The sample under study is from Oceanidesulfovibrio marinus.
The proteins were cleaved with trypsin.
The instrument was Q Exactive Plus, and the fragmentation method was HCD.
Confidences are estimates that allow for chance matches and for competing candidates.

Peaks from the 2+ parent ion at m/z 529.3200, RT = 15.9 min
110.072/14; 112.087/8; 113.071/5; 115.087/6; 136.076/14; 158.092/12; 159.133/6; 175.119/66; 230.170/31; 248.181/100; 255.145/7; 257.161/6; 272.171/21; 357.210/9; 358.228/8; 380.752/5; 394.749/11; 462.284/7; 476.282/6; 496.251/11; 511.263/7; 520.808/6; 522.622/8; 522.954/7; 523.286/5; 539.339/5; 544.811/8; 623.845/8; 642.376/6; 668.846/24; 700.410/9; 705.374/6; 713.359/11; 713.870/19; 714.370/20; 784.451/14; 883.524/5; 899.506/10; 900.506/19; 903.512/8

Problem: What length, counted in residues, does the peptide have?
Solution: Residue count: 8.

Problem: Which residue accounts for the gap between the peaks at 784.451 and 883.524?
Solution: The difference is 99.073, which corresponds to valine (V), residue mass 99.068.

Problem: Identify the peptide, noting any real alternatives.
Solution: [+229.1629]-QGLNAAVR, probability 0.95

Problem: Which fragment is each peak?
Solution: 112.087 is R-NH3 immonium; 158.092 is y1-NH3; 175.119 is y1; 230.170 is cleaved tag; 257.161 is y2-NH3; 358.228 is b1; 520.808 is prec-NH3²⁺; 642.376 is b4; 700.410 is y7; 784.451 is b6; 883.524 is b7

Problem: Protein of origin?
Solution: ATP synthase subunit b (atpF, A0ABX6NM59), residues 104 to 111.

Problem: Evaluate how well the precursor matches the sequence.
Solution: The calculated m/z comes out at 529.3194, for an error of +1.1 ppm.

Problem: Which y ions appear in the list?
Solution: y1 and y7.